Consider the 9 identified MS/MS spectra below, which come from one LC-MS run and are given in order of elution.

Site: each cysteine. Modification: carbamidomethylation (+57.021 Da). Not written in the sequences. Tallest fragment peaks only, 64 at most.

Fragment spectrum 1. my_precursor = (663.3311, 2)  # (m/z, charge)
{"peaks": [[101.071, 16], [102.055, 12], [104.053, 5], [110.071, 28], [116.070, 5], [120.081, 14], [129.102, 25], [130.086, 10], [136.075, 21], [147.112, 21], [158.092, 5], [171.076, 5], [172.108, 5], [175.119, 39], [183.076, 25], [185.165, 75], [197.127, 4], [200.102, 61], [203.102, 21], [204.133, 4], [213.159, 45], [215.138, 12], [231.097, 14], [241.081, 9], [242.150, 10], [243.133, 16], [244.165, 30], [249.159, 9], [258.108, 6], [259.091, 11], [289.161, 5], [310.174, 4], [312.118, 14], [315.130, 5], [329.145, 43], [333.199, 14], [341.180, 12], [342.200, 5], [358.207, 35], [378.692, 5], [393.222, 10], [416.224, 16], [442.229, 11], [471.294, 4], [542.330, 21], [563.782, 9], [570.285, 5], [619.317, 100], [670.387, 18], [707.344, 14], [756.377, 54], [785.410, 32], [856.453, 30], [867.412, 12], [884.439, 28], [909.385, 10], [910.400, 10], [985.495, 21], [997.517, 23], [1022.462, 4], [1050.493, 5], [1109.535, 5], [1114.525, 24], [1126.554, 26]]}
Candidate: AQELQHPEFAR (0.99)
What each peak is: 101.071 is Imm-Q; 102.055 is Imm-E; 110.071 is Imm-H; 120.081 is Imm-F; 158.092 is y1-NH3; 172.108 is a2; 175.119 is y1; 183.076 is b2-NH3; 200.102 is b2; 215.138 is EL-CO internal; 242.150 is LQ internal; 243.133 is EL internal; 258.108 is QE internal; 312.118 is b3-NH3; 329.145 is b3; 378.692 is y6²⁺; 393.222 is y3; 442.229 is b4; 563.782 is y9²⁺; 570.285 is b5; 619.317 is y5; 707.344 is b6; 756.377 is y6; 867.412 is y7-NH3; 884.439 is y7; 997.517 is y8; 1109.535 is y9-NH3; 1126.554 is y9

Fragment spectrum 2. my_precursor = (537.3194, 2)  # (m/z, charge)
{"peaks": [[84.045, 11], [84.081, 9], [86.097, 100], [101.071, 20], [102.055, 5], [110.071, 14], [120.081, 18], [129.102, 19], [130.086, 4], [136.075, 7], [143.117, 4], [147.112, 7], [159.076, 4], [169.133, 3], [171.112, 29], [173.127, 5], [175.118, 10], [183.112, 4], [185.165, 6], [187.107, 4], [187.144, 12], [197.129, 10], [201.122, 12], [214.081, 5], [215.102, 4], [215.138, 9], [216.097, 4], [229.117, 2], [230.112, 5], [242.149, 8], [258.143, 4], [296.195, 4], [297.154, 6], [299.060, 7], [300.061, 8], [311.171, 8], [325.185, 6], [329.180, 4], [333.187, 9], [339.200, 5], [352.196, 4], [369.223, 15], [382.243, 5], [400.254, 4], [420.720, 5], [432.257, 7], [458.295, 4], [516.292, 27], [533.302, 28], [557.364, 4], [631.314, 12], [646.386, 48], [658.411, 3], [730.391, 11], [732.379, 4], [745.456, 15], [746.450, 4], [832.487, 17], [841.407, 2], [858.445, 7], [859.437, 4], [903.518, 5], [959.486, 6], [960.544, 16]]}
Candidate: LGASVLTVASR (0.99)
What each peak is: 86.097 is Imm-L/I; 143.117 is a2; 159.076 is AS internal; 171.112 is b2; 173.127 is TV-CO internal; 175.118 is y1; 183.112 is TV-H2O internal; 187.107 is SV internal; 187.144 is LT-CO internal; 197.129 is LT-H2O internal; 201.122 is TV internal; 215.138 is LT internal; 216.097 is GAS internal; 242.149 is b3; 258.143 is ASV internal; 311.171 is b4-H2O; 329.180 is b4; 333.187 is y3; 432.257 is y4; 533.302 is y5; 646.386 is y6; 745.456 is y7; 832.487 is y8; 903.518 is y9; 960.544 is y10

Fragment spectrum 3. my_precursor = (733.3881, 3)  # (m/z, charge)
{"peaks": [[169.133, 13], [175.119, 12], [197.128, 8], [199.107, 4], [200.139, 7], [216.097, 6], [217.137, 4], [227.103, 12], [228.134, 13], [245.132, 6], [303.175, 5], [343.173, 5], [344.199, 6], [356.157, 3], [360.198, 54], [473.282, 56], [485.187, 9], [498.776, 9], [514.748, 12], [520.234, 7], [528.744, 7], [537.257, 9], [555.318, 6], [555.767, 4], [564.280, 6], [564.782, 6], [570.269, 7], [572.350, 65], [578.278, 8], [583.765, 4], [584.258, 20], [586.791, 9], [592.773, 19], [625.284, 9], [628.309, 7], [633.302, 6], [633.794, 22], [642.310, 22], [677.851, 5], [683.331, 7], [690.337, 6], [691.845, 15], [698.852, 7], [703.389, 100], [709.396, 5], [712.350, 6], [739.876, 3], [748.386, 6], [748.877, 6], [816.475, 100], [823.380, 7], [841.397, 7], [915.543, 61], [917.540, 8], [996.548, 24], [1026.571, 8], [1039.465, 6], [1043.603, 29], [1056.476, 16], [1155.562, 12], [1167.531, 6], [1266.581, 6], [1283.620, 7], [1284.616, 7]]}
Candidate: VPEEEKETNVQVLMVLGAGR (0.99)
What each peak is: 169.133 is a2; 175.119 is y1; 197.128 is b2; 199.107 is PE-CO internal; 200.139 is VQ-CO internal; 216.097 is TN internal; 217.137 is LM-CO internal; 227.103 is PE internal; 228.134 is VQ internal; 245.132 is LM internal; 303.175 is y3; 343.173 is y4-NH3; 344.199 is VLM internal; 360.198 is y4; 473.282 is y5; 485.187 is PEEE internal; 520.234 is b9-NH3²⁺; 528.744 is b9²⁺; 555.318 is y6-NH3; 572.350 is y6; 578.278 is b10²⁺; 584.258 is b5; 633.302 is b11-H2O²⁺; 633.794 is b11-NH3²⁺; 642.310 is b11²⁺; 683.331 is b12-NH3²⁺; 691.845 is b12²⁺; 703.389 is y7; 712.350 is b6; 739.876 is b13-NH3²⁺; 748.386 is b13²⁺; 816.475 is y8; 823.380 is b7-H2O; 841.397 is b7; 915.543 is y9; 1026.571 is y10-NH3; 1039.465 is b9-NH3; 1043.603 is y10; 1056.476 is b9; 1155.562 is b10; 1266.581 is b11-NH3; 1283.620 is b11; 1284.616 is b11 M+1

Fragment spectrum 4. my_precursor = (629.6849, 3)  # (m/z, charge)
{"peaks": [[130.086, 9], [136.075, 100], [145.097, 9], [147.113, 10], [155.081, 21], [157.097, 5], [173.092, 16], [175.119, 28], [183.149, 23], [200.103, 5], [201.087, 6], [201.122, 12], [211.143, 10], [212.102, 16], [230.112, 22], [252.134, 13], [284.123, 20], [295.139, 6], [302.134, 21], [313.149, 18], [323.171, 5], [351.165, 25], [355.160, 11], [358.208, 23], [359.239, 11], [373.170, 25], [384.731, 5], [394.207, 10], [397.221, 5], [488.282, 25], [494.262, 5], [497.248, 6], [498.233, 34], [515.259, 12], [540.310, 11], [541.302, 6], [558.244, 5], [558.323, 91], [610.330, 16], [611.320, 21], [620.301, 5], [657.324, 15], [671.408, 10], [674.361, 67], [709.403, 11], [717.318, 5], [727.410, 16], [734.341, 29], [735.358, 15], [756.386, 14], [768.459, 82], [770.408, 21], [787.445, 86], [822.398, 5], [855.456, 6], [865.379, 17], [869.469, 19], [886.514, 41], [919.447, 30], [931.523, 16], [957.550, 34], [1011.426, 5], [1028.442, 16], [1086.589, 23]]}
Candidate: QPAAFIVTQYPLPNTVK (0.90)
What each peak is: 130.086 is y1-NH3; 136.075 is Imm-Y; 147.113 is y1; 183.149 is PL-CO internal; 201.122 is VT internal; 211.143 is PL internal; 212.102 is PN internal; 230.112 is TQ internal; 295.139 is PNT-H2O internal; 313.149 is PNT internal; 351.165 is b4-NH3; 384.731 is y7²⁺; 497.248 is b5-H2O; 498.233 is b5-NH3; 515.259 is b5; 540.310 is y5-H2O; 541.302 is y5-NH3; 558.323 is y5; 610.330 is b6-H2O; 611.320 is b6-NH3; 671.408 is y6; 709.403 is b7-H2O; 727.410 is b7; 768.459 is y7; 931.523 is y8
Probable co-eluting peptide: ATEAVLWEALR, charge 2, m/z 629.84; its peaks: 173.092 is b2; 175.119 is y1; 302.134 is b3; 359.239 is y3; 373.170 is b4; 488.282 is y4; 674.361 is y5; 787.445 is y6; 886.514 is y7; 957.550 is y8; 1086.589 is y9

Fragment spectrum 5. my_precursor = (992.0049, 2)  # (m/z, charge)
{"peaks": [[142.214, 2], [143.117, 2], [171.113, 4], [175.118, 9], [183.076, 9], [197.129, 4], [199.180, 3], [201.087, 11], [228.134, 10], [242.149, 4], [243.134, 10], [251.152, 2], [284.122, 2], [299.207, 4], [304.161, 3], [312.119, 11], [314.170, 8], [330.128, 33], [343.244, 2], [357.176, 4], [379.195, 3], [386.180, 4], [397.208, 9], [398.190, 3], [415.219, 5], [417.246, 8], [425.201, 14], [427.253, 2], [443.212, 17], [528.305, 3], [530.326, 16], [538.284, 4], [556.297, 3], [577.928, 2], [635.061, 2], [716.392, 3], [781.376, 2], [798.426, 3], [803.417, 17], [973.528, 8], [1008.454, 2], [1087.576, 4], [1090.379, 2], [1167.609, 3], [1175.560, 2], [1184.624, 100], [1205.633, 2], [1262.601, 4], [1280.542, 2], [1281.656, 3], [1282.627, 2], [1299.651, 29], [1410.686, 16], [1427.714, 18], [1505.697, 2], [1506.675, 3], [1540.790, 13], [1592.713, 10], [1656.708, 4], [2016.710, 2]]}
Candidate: EAELLQDPNGLSADIIER (0.99)
What each peak is: 143.117 is GL-CO internal; 171.113 is GL internal; 175.118 is y1; 183.076 is b2-H2O; 201.087 is b2; 242.149 is LQ internal; 243.134 is EL internal; 304.161 is y2; 312.119 is b3-H2O; 314.170 is AEL internal; 330.128 is b3; 357.176 is LQD internal; 415.219 is a4; 417.246 is y3; 425.201 is b4-H2O; 427.253 is AELL internal; 443.212 is b4; 528.305 is a5; 530.326 is y4; 538.284 is b5-H2O; 556.297 is b5; 716.392 is y6; 781.376 is b7-H2O; 803.417 is y7; 973.528 is y9; 1087.576 is y10; 1167.609 is y11-NH3; 1184.624 is y11; 1282.627 is y12-NH3; 1299.651 is y12; 1410.686 is y13-NH3; 1427.714 is y13; 1540.790 is y14

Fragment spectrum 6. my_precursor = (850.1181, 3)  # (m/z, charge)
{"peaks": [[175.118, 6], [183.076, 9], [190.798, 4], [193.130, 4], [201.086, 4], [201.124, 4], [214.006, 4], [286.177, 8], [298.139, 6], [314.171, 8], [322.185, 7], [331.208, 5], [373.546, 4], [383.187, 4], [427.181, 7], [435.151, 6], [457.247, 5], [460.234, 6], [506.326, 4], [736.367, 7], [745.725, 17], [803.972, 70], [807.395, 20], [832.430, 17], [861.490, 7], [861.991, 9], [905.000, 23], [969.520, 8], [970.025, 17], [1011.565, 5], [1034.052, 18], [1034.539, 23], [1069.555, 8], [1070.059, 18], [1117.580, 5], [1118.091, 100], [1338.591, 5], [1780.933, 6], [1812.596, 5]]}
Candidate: [+42.0106]-SAIPAEESDQLLIRPLGAGQEVGR (0.90)
What each peak is: 175.118 is y1; 183.076 is b2-H2O; 201.086 is b2; 286.177 is a3; 298.139 is PAE internal; 314.171 is b3; 331.208 is y3; 427.181 is PAEE internal; 745.725 is y21³⁺; 803.972 is y15²⁺; 861.490 is y16²⁺; 861.991 is y16²⁺ M+1; 905.000 is y17²⁺; 969.520 is y18²⁺; 970.025 is y18²⁺ M+1; 1034.052 is y19²⁺; 1069.555 is y20²⁺; 1070.059 is y20²⁺ M+1; 1118.091 is y21²⁺

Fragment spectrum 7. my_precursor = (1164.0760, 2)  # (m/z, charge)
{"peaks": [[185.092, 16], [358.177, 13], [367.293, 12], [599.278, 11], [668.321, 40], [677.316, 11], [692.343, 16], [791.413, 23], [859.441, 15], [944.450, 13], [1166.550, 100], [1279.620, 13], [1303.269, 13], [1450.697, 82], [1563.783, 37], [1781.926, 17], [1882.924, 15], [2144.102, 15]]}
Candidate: SPPYTAFLGNLPYDVTEDSIK (0.90)
What each peak is: 185.092 is b2; 358.177 is PPY internal; 599.278 is b6-H2O; 692.343 is y6; 791.413 is y7; 859.441 is b8-H2O; 1166.550 is y10; 1279.620 is y11; 1450.697 is y13; 1563.783 is y14; 1882.924 is y17

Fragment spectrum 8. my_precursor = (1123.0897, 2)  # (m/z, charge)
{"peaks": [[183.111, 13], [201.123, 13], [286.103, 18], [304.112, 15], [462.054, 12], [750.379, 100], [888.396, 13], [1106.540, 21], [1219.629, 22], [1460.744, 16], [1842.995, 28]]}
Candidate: SSEVPTLALQLLQDPESYVR (0.90)
What each peak is: 286.103 is b3-H2O; 304.112 is b3; 750.379 is y6; 1106.540 is y9; 1219.629 is y10; 1842.995 is y16

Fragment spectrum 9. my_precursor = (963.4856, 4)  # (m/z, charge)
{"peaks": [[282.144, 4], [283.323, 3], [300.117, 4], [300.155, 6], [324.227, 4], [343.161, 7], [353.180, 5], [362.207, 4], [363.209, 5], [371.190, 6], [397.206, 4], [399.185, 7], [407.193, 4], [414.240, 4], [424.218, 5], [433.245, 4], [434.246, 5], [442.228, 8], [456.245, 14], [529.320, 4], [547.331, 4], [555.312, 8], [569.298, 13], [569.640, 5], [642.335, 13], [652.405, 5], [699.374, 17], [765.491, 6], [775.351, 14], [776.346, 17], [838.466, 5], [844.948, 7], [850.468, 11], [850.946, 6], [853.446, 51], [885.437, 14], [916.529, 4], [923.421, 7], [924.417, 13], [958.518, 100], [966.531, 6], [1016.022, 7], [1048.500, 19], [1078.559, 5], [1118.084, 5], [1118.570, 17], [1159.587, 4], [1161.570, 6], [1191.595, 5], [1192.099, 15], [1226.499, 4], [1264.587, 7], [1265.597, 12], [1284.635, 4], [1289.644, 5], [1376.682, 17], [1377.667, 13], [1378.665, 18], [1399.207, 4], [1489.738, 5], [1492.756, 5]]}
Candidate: EAVAALPSDVTTQSVM[+15.9949]GFDPLPPLDTIYSYVRPER (0.90)
What each peak is: 282.144 is b3-H2O; 300.117 is PSD internal; 300.155 is b3; 353.180 is b4-H2O; 371.190 is b4; 399.185 is PSDV internal; 424.218 is b5-H2O; 442.228 is b5; 555.312 is b6; 569.298 is y14³⁺; 642.335 is y10²⁺; 844.948 is y14-NH3²⁺; 853.446 is y14²⁺; 958.518 is y16²⁺; 1016.022 is y17²⁺; 1118.084 is y19²⁺; 1159.587 is y20-CH4SO²⁺; 1191.595 is y20²⁺; 1284.635 is y22²⁺; 1399.207 is y24²⁺

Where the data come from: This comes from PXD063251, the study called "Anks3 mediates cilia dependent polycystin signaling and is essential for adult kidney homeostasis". Species sampled: Mus musculus. The sample: strain: Pkd1 flox/flox; Pax8rtTA; TetOCre; material: primary kidney cell culture; extract: anti-Anks3 immunoprecipitate, 75 kDa gel band. Protease: trypsin. Measured on Q Exactive Plus.